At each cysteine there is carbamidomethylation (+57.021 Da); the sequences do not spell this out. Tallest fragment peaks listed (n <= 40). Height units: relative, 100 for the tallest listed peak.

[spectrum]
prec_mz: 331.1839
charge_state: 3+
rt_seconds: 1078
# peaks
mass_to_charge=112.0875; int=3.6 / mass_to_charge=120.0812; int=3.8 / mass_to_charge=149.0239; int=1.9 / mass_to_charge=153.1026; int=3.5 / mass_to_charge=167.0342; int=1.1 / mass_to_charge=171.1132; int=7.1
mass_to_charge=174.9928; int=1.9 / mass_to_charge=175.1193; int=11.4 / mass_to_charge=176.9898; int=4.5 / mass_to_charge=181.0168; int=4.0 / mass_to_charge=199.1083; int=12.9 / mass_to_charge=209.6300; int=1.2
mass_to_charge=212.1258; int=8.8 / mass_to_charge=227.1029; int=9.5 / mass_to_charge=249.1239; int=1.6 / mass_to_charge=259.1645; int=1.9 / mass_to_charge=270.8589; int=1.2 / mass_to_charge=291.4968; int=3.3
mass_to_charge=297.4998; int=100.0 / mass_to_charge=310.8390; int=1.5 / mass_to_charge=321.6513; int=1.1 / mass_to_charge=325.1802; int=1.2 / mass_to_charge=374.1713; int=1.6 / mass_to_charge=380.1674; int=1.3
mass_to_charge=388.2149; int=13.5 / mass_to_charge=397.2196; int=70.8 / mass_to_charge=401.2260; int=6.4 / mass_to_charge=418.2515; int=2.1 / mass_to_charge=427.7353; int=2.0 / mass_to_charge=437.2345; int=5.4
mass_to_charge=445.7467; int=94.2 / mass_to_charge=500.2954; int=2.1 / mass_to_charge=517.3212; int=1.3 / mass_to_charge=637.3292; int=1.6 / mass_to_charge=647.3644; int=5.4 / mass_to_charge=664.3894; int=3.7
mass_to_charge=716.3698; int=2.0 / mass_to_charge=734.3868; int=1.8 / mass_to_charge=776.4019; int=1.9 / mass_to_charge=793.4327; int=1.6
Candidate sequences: {"TPEFVSRR": 0.99}
PTMs: none; Theoretical neutral mass: 990.5247 Da; Error: +5.2 ppm; Matched intensity: 90%; Bond coverage: 6 of 7; Measured neutral mass: 990.530 Da; Stretches of unproven order: S6-R7
Peaks accounted for:
y1 175.1193
y3 418.2515
y3++ 209.6300
y4 517.3212
y4++ 259.1645
y5 664.3894
y6 793.4327
y6++ 397.2196
y7++ 445.7467
y7+++ 297.4998
b2 199.1083
y3-NH3 401.2260
y4-NH3 500.2954
y5-NH3 647.3644
y6-NH3 776.4019
y6-H2O++ 388.2149
y7-NH3++ 437.2345
a2 171.1132
parent-H2O+++ 325.1802
internal-PE 227.1029
internal-PEF 374.1713
internal-PEFVSR 716.3698
immonium R-NH3 112.0875
immonium F 120.0812

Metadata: Sample from Homo sapiens. The sample: strain: U2OS; material: cells; method: Q Exactive HF; fraction: F4. The digesting enzyme was trypsin. The spectra were recorded with HCD fragmentation.